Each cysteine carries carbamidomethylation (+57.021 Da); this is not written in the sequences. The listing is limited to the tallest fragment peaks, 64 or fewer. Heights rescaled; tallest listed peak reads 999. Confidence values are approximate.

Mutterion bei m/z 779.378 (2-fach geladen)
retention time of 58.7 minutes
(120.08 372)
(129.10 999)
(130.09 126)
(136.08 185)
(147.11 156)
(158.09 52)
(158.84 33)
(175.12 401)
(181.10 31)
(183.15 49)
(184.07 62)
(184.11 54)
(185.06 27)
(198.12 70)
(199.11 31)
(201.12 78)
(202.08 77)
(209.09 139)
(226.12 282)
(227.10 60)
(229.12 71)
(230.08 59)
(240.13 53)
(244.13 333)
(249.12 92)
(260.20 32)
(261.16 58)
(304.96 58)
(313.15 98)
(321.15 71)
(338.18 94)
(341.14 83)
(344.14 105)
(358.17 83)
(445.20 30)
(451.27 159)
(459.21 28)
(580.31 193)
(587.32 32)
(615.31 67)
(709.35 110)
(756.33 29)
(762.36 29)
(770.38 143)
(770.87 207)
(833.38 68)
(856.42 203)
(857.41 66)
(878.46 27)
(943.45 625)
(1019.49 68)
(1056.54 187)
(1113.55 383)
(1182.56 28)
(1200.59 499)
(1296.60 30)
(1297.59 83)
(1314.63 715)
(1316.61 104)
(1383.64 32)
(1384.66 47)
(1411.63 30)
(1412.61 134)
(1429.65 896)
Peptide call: KN[+0.9840]NSGLSFEELYR
Confidence: 99%
Elemental formula: C68H104N18O24
Intensity explained: 70%
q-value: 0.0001
Neutral mass: 1556.741 Da
Marked peaks: y1 at 175.12 | y2 at 338.18 | y3 at 451.27 | y4 at 580.31 | y5 at 709.35 | y6 at 856.42 | y7 at 943.45 | y8 at 1056.54 | y9 at 1113.55 | y10 at 1200.59 | y11 at 1314.63 | y12 at 1429.65 | b2 at 244.13 | b3 at 358.17 | b4 at 445.20 | b6 at 615.31 | b12 at 1383.64 | y1-NH3 at 158.09 | y2-NH3 at 321.15 | y11-NH3 at 1297.59 | b2-H2O at 226.12 | b2-NH3 at 227.10 | b3-NH3 at 341.14 | a6 at 587.32 | p-H2O^2 at 770.38 | p-NH3^2 at 770.87 | internal NS-H2O at 184.07 | internal LS at 201.12 | internal NS at 202.08 | internal N[+0.9840]N at 230.08 | imm(F) at 120.08 | imm(Y) at 136.08

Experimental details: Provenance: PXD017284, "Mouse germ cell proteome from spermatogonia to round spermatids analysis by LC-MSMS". Sample origin: Mus musculus. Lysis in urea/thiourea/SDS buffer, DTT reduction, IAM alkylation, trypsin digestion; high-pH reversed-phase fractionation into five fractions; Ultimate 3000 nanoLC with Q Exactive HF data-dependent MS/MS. Sample conditions: material: male germ cells; time: round spermatids; fraction: fraction 1. Digestion protease: trypsin. Precursors were fragmented using HCD; instrument: Q Exactive HF.